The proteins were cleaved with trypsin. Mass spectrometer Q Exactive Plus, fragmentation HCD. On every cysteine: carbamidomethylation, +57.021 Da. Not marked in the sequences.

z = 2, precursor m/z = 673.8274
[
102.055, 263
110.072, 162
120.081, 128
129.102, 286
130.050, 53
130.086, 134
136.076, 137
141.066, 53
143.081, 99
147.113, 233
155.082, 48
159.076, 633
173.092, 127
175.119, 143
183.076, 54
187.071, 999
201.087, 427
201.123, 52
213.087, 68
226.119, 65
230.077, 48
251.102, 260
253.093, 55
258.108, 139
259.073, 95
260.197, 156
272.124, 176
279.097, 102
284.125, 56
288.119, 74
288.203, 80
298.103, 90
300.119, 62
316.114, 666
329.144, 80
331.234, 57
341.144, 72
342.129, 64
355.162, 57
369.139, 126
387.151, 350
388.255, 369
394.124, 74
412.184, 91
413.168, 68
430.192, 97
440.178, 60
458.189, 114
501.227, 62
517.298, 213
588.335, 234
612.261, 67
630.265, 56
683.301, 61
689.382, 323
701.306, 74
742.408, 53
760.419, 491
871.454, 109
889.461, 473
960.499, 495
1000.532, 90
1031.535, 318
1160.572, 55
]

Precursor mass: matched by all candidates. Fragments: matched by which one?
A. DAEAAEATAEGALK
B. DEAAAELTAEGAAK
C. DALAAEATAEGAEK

Best fit: A
Series b and y, matched ions: 16 for A, 8 for B and 3 for C.

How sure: 0.99
Peak labels: {"b2": 187.071, "b3": 316.114, "a2": 159.076, "y10": 960.499, "y8": 760.419, "y9": 889.461, "AE internal": 201.087, "y4": 388.255, "b4": 387.151, "y7": 689.382, "y11": 1031.535, "y1-H2O": 129.102, "imm(E)": 102.055, "y6": 588.335, "y1": 147.113, "y5": 517.298, "AEA internal": 272.124, "y2": 260.197, "AEG internal": 258.108, "y1-NH3": 130.086, "AT internal": 173.092, "b4-H2O": 369.139, "b5": 458.189, "y9-H2O": 871.454, "AA internal": 143.081, "a5": 430.192, "b3-H2O": 298.103, "AEGA internal": 329.144, "a3": 288.119, "b5-H2O": 440.178, "y3": 331.234, "y12": 1160.572, "AE-H2O internal": 183.076, "y8-H2O": 742.408, "AT-H2O internal": 155.082}